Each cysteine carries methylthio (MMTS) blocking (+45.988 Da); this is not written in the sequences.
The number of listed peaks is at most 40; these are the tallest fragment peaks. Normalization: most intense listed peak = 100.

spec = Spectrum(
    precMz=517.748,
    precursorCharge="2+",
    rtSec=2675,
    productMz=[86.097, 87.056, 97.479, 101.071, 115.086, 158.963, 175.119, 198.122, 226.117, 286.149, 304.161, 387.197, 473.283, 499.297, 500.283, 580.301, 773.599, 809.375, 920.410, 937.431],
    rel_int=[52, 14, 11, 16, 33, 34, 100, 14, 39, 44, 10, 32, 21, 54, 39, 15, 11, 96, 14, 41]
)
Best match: PQNDYIER (confidence 99%)
PTMs: none
Bonds covered: 5 of 7
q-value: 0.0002
Taxon: Saccharomyces cerevisiae
Neutral mass: 1033.481 Da
Residues the ladder does not order: N3-D4, Y5-I6
Annotated peaks: y1 = 175.119; y2 = 304.161; y4 = 580.301; y6 = 809.375; y7 = 937.431; b2 = 226.117; y2-H2O = 286.149; y7-NH3 = 920.410; a2 = 198.122; imm. L/I = 86.097; imm. N = 87.056; imm. Q = 101.071

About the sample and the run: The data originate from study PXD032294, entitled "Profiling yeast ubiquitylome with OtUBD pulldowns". This sample is of Saccharomyces cerevisiae origin. Sample details: material: whole cell lysate, affinity pulldown eluate; medium: YPD; time: mid-exponential phase. Protease used: trypsin. Acquisition instrument: Q Exactive.